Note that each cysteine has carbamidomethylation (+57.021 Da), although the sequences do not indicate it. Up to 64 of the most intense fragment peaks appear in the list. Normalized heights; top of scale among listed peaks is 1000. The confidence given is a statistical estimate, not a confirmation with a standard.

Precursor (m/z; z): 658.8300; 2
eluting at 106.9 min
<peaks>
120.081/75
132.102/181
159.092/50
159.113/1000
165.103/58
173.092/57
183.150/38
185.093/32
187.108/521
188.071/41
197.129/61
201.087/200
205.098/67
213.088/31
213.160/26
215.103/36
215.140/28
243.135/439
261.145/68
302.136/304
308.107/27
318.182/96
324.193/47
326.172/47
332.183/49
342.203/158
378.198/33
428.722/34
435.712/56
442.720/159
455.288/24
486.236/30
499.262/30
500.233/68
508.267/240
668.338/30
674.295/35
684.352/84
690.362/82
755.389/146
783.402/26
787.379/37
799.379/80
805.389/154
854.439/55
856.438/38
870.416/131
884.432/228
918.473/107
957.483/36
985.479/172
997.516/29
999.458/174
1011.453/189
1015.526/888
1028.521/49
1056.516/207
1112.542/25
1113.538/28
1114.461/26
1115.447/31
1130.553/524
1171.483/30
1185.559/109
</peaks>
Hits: {"SVDPLDRAMAEL": "99%"}
Modified residues: none
Monoisotopic mass: 1315.6442 Da
Precursor error: +0.9 ppm
Matched intensity: 72%
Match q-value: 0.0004
From protein: Gelsolin (GSN, P06396)
Precursor neutral mass: 1315.645 Da
Annotation:
| m/z | ion |
|---|---|
| 132.102 | y1 |
| 261.145 | y2 |
| 332.183 | y3 |
| 690.362 | y6 |
| 805.389 | y7 |
| 918.473 | y8 |
| 1015.526 | y9 |
| 508.267 | y9^2 |
| 1130.553 | y10 |
| 187.108 | b2 |
| 302.136 | b3 |
| 783.402 | b7 |
| 854.439 | b8 |
| 985.479 | b9 |
| 1056.516 | b10 |
| 1185.559 | b11 |
| 243.135 | y2-H2O |
| 787.379 | y7-H2O |
| 997.516 | y9-H2O |
| 499.262 | y9-H2O^2 |
| 1112.542 | y10-H2O |
| 159.113 | a2 |
| 957.483 | a9 |
| 1028.521 | a10 |
| 173.092 | internal AE-CO |
| 185.093 | internal DP-CO |
| 201.087 | internal AE |
| 213.088 | internal DP |
| 215.103 | internal VD |
| 326.172 | internal DPL |
| 684.352 | internal PLDRAM |
| 1113.538 | y10-H2O iso1 |

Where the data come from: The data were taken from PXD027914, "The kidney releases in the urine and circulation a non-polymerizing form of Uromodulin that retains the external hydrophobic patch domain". Origin (species): Homo sapiens. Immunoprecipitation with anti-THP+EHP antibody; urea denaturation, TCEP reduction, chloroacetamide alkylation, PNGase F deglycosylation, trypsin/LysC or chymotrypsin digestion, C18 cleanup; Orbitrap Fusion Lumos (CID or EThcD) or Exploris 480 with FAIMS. Recorded for this sample: method: Orbitrap Fusion Lumos, chymotrypsin digest, EThcD. The proteins had been digested by chymotrypsin. Fragmentation was done with HCD.